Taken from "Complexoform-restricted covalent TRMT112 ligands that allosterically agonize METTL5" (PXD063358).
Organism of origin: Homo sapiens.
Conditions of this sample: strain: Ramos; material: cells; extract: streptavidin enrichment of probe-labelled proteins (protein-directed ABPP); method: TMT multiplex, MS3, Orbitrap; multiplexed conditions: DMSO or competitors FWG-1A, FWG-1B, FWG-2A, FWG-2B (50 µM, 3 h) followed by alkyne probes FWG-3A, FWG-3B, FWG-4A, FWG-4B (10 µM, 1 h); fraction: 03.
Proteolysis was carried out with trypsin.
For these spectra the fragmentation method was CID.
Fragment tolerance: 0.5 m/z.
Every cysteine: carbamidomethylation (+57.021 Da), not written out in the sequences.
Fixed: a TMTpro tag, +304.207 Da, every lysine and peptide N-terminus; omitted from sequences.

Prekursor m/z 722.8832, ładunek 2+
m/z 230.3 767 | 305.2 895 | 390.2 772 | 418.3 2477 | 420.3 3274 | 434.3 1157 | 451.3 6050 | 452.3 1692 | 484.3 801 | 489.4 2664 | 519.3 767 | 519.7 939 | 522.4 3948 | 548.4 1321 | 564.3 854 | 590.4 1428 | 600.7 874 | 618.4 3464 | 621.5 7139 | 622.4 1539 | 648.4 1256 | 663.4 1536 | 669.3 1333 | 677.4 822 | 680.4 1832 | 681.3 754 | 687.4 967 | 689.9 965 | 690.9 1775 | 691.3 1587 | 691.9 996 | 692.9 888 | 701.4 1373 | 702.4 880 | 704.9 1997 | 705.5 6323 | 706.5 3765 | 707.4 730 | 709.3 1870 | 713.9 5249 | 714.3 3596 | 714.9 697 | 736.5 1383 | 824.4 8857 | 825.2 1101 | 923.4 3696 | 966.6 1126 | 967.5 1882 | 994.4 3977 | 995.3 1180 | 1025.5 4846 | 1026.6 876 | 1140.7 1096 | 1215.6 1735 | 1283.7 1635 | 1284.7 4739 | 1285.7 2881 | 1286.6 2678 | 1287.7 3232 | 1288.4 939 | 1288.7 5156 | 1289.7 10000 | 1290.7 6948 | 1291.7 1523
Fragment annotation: 420.3 = b1; 434.3 = y1-NH3; 451.3 = y1; 452.3 = y1 M+1; 522.4 = y2; 621.5 = y3; 622.4 = y3 M+1; 691.3 = b3-H2O; 709.3 = b3; 713.9 = prec-H2O++; 736.5 = y4; 824.4 = b4; 825.2 = b4 M+1; 923.4 = b5; 994.4 = b6; 995.3 = b6 M+1; 1025.5 = y6; 1026.6 = y6 M+1
Rank 1: DCEDVAK
How sure: almost certain
Molecular formula: C48[13C]14H103N11[15N]4O21S
Calculated mass: 1443.7525 Da
Matched intensity: 38%
Cleavages seen: 5 of 6
Observed mass: 1443.752 Da
Order not shown by the fragments: C2-E3